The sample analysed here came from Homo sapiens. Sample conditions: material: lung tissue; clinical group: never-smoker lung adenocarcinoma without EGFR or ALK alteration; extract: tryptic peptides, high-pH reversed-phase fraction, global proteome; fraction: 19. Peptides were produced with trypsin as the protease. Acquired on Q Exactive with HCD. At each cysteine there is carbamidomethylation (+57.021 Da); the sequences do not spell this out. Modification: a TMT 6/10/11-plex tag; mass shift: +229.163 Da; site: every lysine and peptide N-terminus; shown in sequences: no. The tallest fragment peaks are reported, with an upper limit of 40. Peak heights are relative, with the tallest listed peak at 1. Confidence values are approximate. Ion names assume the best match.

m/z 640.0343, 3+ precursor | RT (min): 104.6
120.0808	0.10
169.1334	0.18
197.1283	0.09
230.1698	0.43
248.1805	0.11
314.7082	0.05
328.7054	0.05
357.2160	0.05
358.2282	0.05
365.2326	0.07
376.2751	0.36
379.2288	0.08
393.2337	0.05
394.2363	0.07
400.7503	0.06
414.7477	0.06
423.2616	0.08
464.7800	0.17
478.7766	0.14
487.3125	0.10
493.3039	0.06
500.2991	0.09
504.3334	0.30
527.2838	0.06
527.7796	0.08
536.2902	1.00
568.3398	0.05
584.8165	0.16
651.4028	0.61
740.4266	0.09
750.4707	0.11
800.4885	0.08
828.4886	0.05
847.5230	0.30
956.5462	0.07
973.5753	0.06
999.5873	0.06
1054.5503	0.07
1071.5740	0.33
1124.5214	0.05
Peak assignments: 536.2902 (b8²⁺), 651.4028 (y3), 230.1698 (intact tag), 376.2751 (y1), 1071.5740 (b8), 504.3334 (y2), 847.5230 (y5), 169.1334 (int(PV-CO)), 584.8165 (b9²⁺), 478.7766 (b7²⁺), 750.4707 (y4), 120.0808 (F immonium), 487.3125 (y2-NH3), 197.1283 (int(PV)), 740.4266 (b5-NH3), 527.7796 (b8-NH3²⁺), 800.4885 (a6), 379.2288 (b5²⁺), 956.5462 (b7), 1054.5503 (b8-NH3), 527.2838 (b8-H2O²⁺), 414.7477 (b6²⁺), 828.4886 (b6), 328.7054 (b4²⁺), 568.3398 (b3-NH3)
Putative peptide: RAQATAQDPVFQK
Reliability: 99%
Modified residues: only the fixed ones; Formula: C79[13C]8H142N22[15N]2O24; Precursor error: -1.4 ppm; Explained intensity: 82%; Bonds covered: 9 of 12; Organism: Homo sapiens; Residues the ladder does not order: R1-A4